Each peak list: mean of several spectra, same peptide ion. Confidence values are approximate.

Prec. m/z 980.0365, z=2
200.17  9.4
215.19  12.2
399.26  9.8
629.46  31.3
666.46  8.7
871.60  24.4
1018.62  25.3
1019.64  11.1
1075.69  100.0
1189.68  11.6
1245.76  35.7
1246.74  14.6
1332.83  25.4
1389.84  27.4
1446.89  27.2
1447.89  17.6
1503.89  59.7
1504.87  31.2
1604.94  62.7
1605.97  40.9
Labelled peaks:
y_10 1075.69
y_17 1604.94
y_16 1503.89
y_17 M+1 1605.97
y_12 1245.76
y_6 629.46
y_16 M+1 1504.87
y_14 1389.84
y_15 1446.89
y_13 1332.83
y_9 1018.62
y_8 871.60
y_15 M+1 1447.89
y_12 M+1 1246.74
a_14 1189.68
y_9 M+1 1019.64
Proposed peptides:
#1 AALVTGGGSGIGFEIAAQLAR 99%
Calculated mass: 1958.0585 Da

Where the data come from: Source species: Zea mays. Fragmentation: HCD. Fragment m/z values are accurate only to about 0.5.